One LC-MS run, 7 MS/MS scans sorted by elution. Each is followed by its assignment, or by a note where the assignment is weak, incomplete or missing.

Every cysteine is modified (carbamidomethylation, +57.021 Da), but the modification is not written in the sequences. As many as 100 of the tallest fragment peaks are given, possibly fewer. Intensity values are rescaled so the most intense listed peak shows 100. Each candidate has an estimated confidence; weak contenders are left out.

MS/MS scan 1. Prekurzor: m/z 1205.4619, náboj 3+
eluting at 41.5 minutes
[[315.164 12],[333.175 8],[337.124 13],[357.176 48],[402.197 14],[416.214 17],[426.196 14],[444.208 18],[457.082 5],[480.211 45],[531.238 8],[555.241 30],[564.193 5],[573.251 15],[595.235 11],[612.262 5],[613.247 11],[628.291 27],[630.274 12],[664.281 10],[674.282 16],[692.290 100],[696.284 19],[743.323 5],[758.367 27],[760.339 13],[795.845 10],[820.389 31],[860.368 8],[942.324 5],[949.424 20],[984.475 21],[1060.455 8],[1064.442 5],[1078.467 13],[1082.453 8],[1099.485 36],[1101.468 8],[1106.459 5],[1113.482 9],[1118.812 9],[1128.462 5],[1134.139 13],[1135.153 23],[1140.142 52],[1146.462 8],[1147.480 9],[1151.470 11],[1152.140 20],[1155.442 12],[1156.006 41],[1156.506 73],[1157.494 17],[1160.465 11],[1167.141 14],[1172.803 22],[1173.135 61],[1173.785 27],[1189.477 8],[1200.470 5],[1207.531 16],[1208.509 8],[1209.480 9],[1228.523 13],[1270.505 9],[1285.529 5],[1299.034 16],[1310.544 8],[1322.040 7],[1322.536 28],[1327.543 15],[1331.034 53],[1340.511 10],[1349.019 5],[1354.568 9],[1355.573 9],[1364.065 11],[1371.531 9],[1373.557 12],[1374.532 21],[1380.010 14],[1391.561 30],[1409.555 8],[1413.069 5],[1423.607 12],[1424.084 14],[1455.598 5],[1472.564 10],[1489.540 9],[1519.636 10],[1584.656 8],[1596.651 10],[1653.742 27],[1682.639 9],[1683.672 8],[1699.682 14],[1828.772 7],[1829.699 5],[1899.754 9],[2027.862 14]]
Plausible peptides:
1) NLESEGKPEDEGS[+79.9663]TEDEAKS[+79.9663]DEEEKPDM[+15.9949]EGK (75%)
2) NLESEGKPEDEGST[+79.9663]EDEAKS[+79.9663]DEEEKPDM[+15.9949]EGK (20%)
Localization is not certain.
Precursor neutral mass: 3613.364 Da
Assigned peaks for the first candidate: 333.175 is y3, 480.211 is y4, 595.235 is y5, 692.290 is y6, 820.389 is y7, 949.424 is y8, 1078.467 is y9, 1322.536 is y11, 1489.540 is y12, 357.176 is b3, 444.208 is b4, 573.251 is b5, 630.274 is b6, 758.367 is b7, 984.475 is b9, 1099.485 is b10, 1228.523 is b11, 1682.639 is b15, 315.164 is y3-H2O, 531.238 is y5-CH4SO, 628.291 is y6-CH4SO, 674.282 is y6-H2O, 1060.455 is y9-H2O, 1391.561 is y12-H3PO4, 696.284 is y12-H3PO4 2+, 1519.636 is y13-H3PO4, 760.339 is y13-H3PO4 2+, 795.845 is y14-H3PO4 2+, 860.368 is y15-H3PO4 2+, 1380.010 is y24-H3PO4 2+, 1472.564 is y26-H3PO4 2+, 426.196 is b4-H2O, 555.241 is b5-H2O, 612.262 is b6-H2O, 613.247 is b6-NH3, 1082.453 is b10-NH3, 1354.568 is b13-H3PO4, 1455.598 is b14-H3PO4, 1584.656 is b15-H3PO4, 1699.682 is b16-H3PO4, 1899.754 is b18-H3PO4, 2027.862 is b19-H3PO4, 1155.442 is b21-H3PO4 2+, 1349.019 is b24-H3PO4 2+, 1413.069 is b25-H3PO4 2+, 416.214 is a4, 1172.803 is parent-H3PO4 3+, 402.197 is internal SEGK, 1173.135 is parent-H3PO4 3+ isotope, 1355.573 is b13-H3PO4 isotope

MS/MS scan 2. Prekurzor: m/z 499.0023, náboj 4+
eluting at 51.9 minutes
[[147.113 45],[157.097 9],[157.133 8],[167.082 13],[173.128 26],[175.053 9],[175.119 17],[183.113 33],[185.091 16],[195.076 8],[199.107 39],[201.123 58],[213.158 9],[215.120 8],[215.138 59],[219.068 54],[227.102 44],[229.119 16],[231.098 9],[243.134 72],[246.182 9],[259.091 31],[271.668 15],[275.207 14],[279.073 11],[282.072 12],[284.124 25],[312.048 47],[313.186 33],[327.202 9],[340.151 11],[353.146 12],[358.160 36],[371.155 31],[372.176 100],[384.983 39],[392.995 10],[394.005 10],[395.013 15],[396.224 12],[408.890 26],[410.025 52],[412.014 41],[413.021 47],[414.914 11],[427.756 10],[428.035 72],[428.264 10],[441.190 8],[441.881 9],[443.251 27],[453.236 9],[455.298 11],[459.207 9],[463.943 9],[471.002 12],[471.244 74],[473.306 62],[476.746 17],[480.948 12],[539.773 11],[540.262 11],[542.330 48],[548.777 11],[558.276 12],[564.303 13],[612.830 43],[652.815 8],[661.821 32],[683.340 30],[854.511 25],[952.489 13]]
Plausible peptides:
1) IEEVLSPEGSPSKS[+79.9663]PTKK (98%)
Mass error: -0.8 ppm
Share of listed intensity explained: 48%
Precursor neutral mass: 1991.980 Da
Assigned peaks: 147.113 is y1, 275.207 is y2, 473.306 is y4, 952.489 is y8, 476.746 is y8 2+, 548.777 is y10 2+, 661.821 is y12 2+, 243.134 is b2, 372.176 is b3, 471.244 is b4, 455.298 is y4-H2O, 542.330 is y5-H3PO4, 271.668 is y5-H3PO4 2+, 854.511 is y8-H3PO4, 427.756 is y8-H3PO4 2+, 539.773 is y10-H2O 2+, 540.262 is y10-NH3 2+, 564.303 is y11-H3PO4 2+, 612.830 is y12-H3PO4 2+, 652.815 is y12-H2O 2+, 453.236 is b4-H2O, 215.138 is a2, 443.251 is a4, 284.124 is internal PEG, 313.186 is internal PSK, 327.202 is internal PTK, 340.151 is internal EEV-H2O, 358.160 is internal EEV, 371.155 is internal SPEG

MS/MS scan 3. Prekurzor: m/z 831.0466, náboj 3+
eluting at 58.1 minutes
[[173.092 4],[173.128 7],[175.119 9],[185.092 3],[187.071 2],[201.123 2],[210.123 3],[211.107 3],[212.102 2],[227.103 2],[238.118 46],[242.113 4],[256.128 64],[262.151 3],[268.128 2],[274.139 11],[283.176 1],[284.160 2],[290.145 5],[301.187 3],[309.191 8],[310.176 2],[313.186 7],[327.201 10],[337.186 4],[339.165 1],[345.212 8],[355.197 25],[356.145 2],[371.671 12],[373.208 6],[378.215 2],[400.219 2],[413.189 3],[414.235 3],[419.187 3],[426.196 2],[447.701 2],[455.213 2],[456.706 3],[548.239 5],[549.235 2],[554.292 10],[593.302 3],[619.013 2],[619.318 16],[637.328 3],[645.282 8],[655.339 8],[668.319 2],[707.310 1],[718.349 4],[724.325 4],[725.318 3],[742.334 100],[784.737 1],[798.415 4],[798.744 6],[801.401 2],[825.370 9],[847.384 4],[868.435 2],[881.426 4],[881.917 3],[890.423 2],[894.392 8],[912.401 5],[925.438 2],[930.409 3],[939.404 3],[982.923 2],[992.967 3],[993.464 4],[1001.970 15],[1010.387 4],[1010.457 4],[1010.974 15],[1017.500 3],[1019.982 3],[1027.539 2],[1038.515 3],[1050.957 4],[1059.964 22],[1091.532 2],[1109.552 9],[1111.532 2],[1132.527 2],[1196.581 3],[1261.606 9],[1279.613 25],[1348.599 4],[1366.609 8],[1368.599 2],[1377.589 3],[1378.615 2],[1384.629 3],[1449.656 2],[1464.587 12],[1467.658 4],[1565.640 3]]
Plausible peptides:
1) ATTVPGSPSKTPEEVST[+79.9663]PPEEDR (95%)
Mass error: +0.7 ppm
Share of listed intensity explained: 62%
Precursor neutral mass: 2490.118 Da
Assigned peaks: 175.119 is y1, 290.145 is y2, 419.187 is y3, 645.282 is y5, 742.334 is y6, 371.671 is y6 2+, 1010.387 is y8, 1464.587 is y12, 1565.640 is y13, 939.404 is y16 2+, 982.923 is y17 2+, 1059.964 is y19 2+, 173.092 is b2, 274.139 is b3, 373.208 is b4, 1027.539 is b11, 724.325 is y6-H2O, 413.189 is y7-H3PO4 2+, 912.401 is y8-H3PO4, 456.706 is y8-H3PO4 2+, 1366.609 is y12-H3PO4, 1467.658 is y13-H3PO4, 890.423 is y16-H3PO4 2+, 930.409 is y16-H2O 2+, 1010.974 is y19-H3PO4 2+, 1050.957 is y19-H2O 2+, 256.128 is b3-H2O, 355.197 is b4-H2O, 554.292 is b12-NH3 2+, 345.212 is a4, 825.370 is parent-NH3 3+, 173.128 is internal TV-CO, 185.092 is internal SP, 201.123 is internal TV, 227.103 is internal PE, 242.113 is internal PGS, 309.191 is internal KTP-H2O, 313.186 is internal PSK, 327.201 is internal KTP, 339.165 is internal PGSP, 356.145 is internal PEE, 400.219 is internal SPSK, 414.235 is internal PSKT, 426.196 is internal PGSPS, 455.213 is internal PEEV

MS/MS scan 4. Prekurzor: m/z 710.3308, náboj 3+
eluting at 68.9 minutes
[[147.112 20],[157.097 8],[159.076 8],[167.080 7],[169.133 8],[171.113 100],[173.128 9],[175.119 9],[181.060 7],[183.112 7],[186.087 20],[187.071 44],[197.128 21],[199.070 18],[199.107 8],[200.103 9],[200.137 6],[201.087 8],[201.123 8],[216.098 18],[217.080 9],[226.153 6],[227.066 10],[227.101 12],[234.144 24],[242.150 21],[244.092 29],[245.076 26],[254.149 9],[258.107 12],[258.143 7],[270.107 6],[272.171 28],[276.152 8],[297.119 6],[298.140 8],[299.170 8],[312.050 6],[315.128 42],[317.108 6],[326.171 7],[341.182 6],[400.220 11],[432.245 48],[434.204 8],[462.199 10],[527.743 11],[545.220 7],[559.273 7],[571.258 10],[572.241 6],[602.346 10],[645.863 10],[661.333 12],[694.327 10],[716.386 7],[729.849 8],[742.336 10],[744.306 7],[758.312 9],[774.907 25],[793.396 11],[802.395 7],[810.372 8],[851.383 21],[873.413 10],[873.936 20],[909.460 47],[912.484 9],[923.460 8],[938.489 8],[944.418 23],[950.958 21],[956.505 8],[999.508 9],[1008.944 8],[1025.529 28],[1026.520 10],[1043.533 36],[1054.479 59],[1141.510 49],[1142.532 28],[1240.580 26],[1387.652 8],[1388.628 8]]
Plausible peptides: none found
Precursor neutral mass: 2127.971 Da

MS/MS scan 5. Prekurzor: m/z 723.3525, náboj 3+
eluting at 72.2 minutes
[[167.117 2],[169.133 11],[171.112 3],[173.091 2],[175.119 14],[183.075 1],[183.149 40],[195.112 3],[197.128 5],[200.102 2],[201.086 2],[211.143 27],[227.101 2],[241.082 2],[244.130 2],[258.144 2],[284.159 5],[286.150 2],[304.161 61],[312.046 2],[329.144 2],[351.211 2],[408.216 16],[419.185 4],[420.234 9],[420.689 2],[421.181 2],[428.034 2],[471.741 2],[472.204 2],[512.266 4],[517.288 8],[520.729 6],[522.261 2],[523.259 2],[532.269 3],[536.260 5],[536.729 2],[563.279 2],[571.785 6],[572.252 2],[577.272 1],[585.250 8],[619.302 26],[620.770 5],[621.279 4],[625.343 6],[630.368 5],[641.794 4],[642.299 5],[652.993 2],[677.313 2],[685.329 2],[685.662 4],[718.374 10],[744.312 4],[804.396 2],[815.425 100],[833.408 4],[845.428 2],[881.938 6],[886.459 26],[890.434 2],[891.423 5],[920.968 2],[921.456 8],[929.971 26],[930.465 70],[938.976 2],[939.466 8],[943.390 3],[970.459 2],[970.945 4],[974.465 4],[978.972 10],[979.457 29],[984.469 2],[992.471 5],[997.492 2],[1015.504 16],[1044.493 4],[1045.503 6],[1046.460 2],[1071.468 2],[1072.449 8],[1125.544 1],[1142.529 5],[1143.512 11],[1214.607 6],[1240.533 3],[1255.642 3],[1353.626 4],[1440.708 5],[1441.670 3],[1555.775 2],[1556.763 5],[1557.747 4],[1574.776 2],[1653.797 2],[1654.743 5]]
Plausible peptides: none found
Precursor neutral mass: 2167.036 Da

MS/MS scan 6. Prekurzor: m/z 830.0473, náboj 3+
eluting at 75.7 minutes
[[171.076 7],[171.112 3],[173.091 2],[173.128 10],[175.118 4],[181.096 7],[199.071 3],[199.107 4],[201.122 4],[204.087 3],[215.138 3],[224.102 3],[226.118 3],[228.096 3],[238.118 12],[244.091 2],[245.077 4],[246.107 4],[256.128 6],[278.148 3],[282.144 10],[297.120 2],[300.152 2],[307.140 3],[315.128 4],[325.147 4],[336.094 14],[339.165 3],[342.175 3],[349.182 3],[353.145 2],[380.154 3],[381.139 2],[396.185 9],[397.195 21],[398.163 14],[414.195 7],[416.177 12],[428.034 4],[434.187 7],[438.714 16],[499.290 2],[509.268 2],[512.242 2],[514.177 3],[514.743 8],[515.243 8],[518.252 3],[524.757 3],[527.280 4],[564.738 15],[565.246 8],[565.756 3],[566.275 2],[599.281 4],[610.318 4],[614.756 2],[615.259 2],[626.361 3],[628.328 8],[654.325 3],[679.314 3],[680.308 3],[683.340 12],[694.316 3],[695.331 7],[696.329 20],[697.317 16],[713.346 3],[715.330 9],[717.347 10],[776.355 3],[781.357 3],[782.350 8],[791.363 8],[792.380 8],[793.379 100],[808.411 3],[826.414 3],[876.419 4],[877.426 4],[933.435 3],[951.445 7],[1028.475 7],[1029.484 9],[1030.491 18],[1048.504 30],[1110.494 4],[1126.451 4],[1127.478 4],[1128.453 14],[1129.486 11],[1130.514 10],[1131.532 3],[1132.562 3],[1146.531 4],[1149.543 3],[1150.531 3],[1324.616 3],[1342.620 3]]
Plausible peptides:
1) SGTSTPTTPGSTAIT[+79.9663]PGTPPSYSSR (75%)
2) SGTSTPTTPGSTAITPGT[+79.9663]PPSYSSR (15%)
Localization is not certain.
Precursor neutral mass: 2487.120 Da
Assigned peaks for the first candidate: 175.118 is y1, 349.182 is y3, 512.242 is y4, 599.281 is y5, 696.329 is y6, 793.379 is y7, 397.195 is y7 2+, 951.445 is y9, 1048.504 is y10, 524.757 is y10 2+, 615.259 is y11 2+, 1342.620 is y12, 246.107 is b3, 434.187 is b5, 1146.531 is b13, 679.314 is y6-NH3, 776.355 is y7-NH3, 876.419 is y8-H2O, 438.714 is y8-H2O 2+, 933.435 is y9-H2O, 1030.491 is y10-H2O, 1131.532 is y11-H3PO4, 566.275 is y11-H3PO4 2+, 1324.616 is y12-H2O, 228.096 is b3-H2O, 315.128 is b4-H2O, 416.177 is b5-H2O, 715.330 is b8-H2O, 171.112 is internal TP-CO, 173.091 is internal TA, 181.096 is internal TP-H2O, 199.107 is internal TP, 238.118 is internal TPG-H2O, 256.128 is internal TPG, 282.144 is internal PPS, 336.094 is internal T[+79.9663]PG, 414.195 is internal PGSTA, 527.280 is internal PGSTAI, 877.426 is y8-H2O isotope

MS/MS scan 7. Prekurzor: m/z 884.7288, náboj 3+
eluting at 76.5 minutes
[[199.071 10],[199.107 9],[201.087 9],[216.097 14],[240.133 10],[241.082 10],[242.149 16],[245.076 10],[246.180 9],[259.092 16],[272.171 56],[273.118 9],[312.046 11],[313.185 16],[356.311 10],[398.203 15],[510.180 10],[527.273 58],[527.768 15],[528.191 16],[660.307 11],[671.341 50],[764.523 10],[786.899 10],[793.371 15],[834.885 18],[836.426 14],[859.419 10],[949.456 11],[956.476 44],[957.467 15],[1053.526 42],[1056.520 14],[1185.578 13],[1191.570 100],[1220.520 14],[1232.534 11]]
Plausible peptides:
1) QAEDTISNASSQLSS[+79.9663]PPTSPQSSPR (70%)
2) QAEDTISNASSQLS[+79.9663]SPPTSPQSSPR (10%)
3) something else (20%)
Localization is not certain.
Precursor neutral mass: 2651.165 Da
Assigned peaks for the first candidate: 272.171 is y2, 671.341 is y6, 859.419 is y8, 956.476 is y9, 1053.526 is y10, 527.273 is y10 2+, 1220.520 is y11, 1232.534 is b12, 528.191 is b5-NH3, 199.107 is internal PT, 201.087 is internal AE, 216.097 is internal SQ, 242.149 is internal QL, 245.076 is internal ED, 273.118 is internal SNA

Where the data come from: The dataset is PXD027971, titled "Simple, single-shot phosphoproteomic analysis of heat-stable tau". Species in the dataset: Macaca mulatta and Rattus norvegicus. Recorded for this sample: material: dorsolateral prefrontal cortex; time: 7 years of age; age group: young; extract: heat-stable fraction, TiO2 phosphopeptide enrichment. Proteins were cut into peptides with trypsin. Instrument | Q Exactive.